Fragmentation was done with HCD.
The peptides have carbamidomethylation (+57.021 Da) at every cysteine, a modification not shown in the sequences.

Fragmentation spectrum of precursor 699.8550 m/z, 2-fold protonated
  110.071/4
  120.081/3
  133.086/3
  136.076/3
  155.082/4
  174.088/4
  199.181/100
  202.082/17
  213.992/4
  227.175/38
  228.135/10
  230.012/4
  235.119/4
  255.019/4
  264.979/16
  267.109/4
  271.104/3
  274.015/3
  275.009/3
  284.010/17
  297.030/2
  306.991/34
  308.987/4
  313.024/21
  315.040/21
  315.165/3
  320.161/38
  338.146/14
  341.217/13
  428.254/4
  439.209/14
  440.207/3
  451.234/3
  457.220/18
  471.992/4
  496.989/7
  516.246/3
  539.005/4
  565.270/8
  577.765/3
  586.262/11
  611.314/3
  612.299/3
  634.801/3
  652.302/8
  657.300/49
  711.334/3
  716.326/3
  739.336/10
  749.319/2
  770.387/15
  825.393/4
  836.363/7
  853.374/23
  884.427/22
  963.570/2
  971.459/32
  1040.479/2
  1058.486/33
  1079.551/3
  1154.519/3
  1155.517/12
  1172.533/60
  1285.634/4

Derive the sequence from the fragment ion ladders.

In neutral form, the 2+ precursor at m/z 699.8550 has a mass of 1397.695 Da.

Take water plus a proton (19.018) as the start and read the y series from the C-terminus:
y ion 320.161: +301.143 = residues not identified by this step
y ion 457.220: +137.059 = H
y ion 586.262: +129.042 = E
y ion 657.300: +71.038 = A
y ion 770.387: +113.087 = L/I
y ion 884.427: +114.040 = N
y ion 971.459: +87.032 = S
y ion 1058.486: +87.027 = S
y ion 1172.533: +114.047 = N
From the last y ion up to MH+: 226.17 = a mass that would fit L/I + L/I

b series from the N-terminal end, starting value H+ (1.007):
b2 227.175: +226.168 = a mass that would fit L/I + L/I
b3 341.217: +114.042 = N
b4 428.254: +87.037 = S
b ion 1079.551: +651.297 = residues not identified by this step
(MH+ - H2O) less the final b ion: 301.14 = residues not identified by this step

So far the sequence reads <gap 226.168>NSSNLAEH<gap 301.143>, with masses in place of the unread parts. Each L may be isoleucine.

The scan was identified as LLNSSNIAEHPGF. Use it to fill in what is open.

- LL: calculated 226.168, observed 226.168
- PGF: calculated 301.143, observed 301.143
Peptide mass: 1397.694 Da (calculated).

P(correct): 99%
Matched peaks: imm. H 110.07, imm. F 120.08, PG internal 155.08, NS-CO internal 174.09, a2 199.18, NS internal 202.08, b2 227.18, LN internal 228.14, HP internal 235.12, EH internal 267.11, LNS internal 315.17, y3 320.16, AEH internal 338.15, b3 341.22, b4 428.25, y4-H2O 439.21, IAEH internal 451.23, y4 457.22, y11-H2O^2+ 577.77, y5 586.26, b6-H2O 611.31, b6-NH3 612.30, y12-NH3^2+ 634.80, y6 657.30, y7 770.39, y8 884.43, y9 971.46, y10-H2O 1040.48, y10 1058.49, b10 1079.55, y11-H2O 1154.52, y11-NH3 1155.52, y11 1172.53